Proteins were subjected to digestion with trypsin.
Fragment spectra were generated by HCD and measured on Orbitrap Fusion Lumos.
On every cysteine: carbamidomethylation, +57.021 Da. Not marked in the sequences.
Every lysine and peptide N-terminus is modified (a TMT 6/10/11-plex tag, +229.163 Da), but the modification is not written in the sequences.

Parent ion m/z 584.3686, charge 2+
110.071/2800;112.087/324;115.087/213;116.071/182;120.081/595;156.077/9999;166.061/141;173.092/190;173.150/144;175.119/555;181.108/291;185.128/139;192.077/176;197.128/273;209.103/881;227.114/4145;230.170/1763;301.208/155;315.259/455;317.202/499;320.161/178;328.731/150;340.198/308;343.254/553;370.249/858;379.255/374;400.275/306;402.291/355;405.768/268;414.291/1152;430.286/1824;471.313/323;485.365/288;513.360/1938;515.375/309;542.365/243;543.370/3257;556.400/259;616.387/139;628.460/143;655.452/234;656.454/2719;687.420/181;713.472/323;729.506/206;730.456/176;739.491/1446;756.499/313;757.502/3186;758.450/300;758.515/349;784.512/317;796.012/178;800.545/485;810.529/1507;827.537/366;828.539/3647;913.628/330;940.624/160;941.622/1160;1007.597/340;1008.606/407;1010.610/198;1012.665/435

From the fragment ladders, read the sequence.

With a charge of 2+, the precursor at m/z 584.3686 amounts to 1166.723 Da as a neutral molecule.

The y series is read from the C-terminus and starts from water plus a proton (19.018):
y1 156.077: +137.059 = H
y2 227.114: +71.037 = A
y3 340.198: +113.084 = L/I
From the last y ion to the whole peptide (MH+): 827.53 = an unresolved gap

Stepping through the b ions from the N-terminus, beginning from a proton (1.007):
b1 317.202: +316.195 = S with the terminal +229.16
b2 430.286: +113.084 = L/I
b3 543.370: +113.084 = L/I
b4 656.454: +113.084 = L/I
b5 757.502: +101.048 = T
b6 828.539: +71.037 = A
b7 941.622: +113.083 = L/I
b8 1012.665: +71.043 = A
From the end of the b ladder to the whole peptide (MH+, less water): 137.05 = H

The matched peptide is SLILTAIAH, calculated mass 1166.723 Da. The ladders do not distinguish L from I.

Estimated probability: 99%
Matched peaks: 156.077 -> y1 | 227.114 -> y2 | 340.198 -> y3 | 317.202 -> b1 | 430.286 -> b2 | 543.370 -> b3 | 656.454 -> b4 | 757.502 -> b5 | 828.539 -> b6 | 941.622 -> b7 | 1012.665 -> b8 | 209.103 -> y2-H2O | 739.491 -> b5-H2O | 810.529 -> b6-H2O | 402.291 -> a2 | 515.375 -> a3 | 628.460 -> a4 | 729.506 -> a5 | 800.545 -> a6 | 913.628 -> a7 | 173.092 -> TA internal | 185.128 -> AI internal | 110.071 -> imm H | 230.170 -> cleaved tag | 758.515 -> b5 M+1